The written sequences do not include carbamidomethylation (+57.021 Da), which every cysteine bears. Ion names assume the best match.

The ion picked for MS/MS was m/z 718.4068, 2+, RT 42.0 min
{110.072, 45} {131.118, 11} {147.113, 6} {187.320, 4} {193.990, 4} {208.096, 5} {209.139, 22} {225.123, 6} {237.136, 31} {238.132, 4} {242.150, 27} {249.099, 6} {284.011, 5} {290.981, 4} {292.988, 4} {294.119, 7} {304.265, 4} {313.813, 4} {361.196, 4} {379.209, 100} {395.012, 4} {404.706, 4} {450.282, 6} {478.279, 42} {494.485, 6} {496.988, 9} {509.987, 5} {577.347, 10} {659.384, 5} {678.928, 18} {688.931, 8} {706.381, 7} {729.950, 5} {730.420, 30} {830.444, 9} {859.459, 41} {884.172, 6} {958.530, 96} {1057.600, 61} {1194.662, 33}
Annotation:
110.072,imm. H
147.113,y1
209.139,int(HV-28)
225.123,b2-17
237.136,int(HV)
242.150,b2
361.196,b3-18
379.209,b3
450.282,a4
478.279,b4
577.347,b5
659.384,y5
706.381,b6
730.420,y6
859.459,y7
958.530,y8
1057.600,y9
1194.662,y10
Proposed sequence: IQHVVEAVRQEK
Confidence: almost certain
Mods: none; Theoretical neutral mass: 1434.7943 Da; Precursor mass error: +3.3 ppm; Protein match: Golgin subfamily B member 1 (GOLGB1, Q14789); Measured neutral mass: 1434.799 Da

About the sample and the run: organism=Homo sapiens. Conditions of this sample: strain: HEK293T; material: cells; method: Q Exactive, data-dependent MS/MS. Proteolysis was carried out with trypsin. Peptide fragmentation: HCD.